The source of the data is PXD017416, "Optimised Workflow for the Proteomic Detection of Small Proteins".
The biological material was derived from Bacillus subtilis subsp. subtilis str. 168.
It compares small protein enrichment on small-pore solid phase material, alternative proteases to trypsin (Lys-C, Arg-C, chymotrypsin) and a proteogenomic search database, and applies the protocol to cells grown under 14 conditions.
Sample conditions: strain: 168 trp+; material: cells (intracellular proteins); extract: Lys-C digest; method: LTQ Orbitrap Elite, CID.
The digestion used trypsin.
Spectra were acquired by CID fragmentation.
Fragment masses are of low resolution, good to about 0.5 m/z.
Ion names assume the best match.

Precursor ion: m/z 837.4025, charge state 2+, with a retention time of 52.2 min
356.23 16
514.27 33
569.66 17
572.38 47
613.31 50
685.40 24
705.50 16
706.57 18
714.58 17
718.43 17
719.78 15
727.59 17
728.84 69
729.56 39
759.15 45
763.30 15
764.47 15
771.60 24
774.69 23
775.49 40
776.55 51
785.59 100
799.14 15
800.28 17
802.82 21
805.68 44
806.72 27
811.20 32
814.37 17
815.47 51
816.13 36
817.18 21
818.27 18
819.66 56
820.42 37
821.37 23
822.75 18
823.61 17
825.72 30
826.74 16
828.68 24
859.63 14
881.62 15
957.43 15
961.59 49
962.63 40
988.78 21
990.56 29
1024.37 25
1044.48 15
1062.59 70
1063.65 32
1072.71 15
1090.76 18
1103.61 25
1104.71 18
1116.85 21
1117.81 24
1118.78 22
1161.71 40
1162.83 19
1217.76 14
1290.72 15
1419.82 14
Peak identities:
775.49,y7
961.59,y9
1090.76,y10
1161.71,y11
800.28,b7
1290.72,y12-H2O
685.40,a6
828.68,p-H2O^2+
1162.83,y11 13C
Peptide matches:
  SYDFAQ(+0.98)SVATDEVLK [45%]